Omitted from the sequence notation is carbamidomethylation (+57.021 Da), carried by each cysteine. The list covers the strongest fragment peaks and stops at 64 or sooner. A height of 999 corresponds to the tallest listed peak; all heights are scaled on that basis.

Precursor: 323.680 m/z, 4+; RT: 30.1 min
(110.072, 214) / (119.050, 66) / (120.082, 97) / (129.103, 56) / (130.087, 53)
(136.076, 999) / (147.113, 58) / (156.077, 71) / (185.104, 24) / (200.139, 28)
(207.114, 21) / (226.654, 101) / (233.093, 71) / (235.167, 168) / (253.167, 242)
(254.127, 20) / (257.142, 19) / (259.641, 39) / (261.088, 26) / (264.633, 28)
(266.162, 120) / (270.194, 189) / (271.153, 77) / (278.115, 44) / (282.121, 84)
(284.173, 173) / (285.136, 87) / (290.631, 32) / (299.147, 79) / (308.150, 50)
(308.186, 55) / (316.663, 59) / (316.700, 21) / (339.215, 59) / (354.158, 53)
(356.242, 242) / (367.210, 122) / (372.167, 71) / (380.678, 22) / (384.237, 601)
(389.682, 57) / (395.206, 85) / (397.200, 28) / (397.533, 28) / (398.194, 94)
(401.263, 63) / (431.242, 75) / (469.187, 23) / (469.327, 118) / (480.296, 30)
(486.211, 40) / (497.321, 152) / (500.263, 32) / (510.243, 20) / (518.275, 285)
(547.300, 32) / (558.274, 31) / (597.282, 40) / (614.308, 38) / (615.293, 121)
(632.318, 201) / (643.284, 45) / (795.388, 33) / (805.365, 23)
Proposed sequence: IRNIYNSFHK, 0.99
PTMs: none | Calculated mass: 1290.6833 Da | Matched intensity: 79% | Protein match: Sorting nexin-8 (SNX8, Q9Y5X2) | Observed mass: 1290.691 Da | Order not fixed by the main ion series: I1-R2
Fragment matches: imm(Y) = 136.08; b3 = 384.24; y4 = 518.28; a3 = 356.24; b2-NH3 = 253.17; imm(H) = 110.07; y5 = 632.32; b2 = 270.19; y2 = 284.17; b4 = 497.32; b3-NH3 = 367.21; y5-NH3 = 615.29; y2-H2O = 266.16; a4 = 469.33; imm(F) = 120.08; y6(2+) = 398.19; internal FH = 285.14; internal RN = 271.15; y3 = 431.24; internal SFH = 372.17; y5(2+) = 316.66; y1 = 147.11; y6-NH3(2+) = 389.68; y1-H2O = 129.10; internal SFH-H2O = 354.16; y1-NH3 = 130.09; y5-NH3(2+) = 308.15; internal YN = 278.12; internal NSFH = 486.21; y4(2+) = 259.64; y5-H2O = 614.31; y6 = 795.39; y4-H2O = 500.26; internal RNIY = 547.30; b4-NH3 = 480.30; internal FH-CO = 257.14

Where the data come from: Sample source (organism): Homo sapiens. The technique used to fragment the peptides was HCD.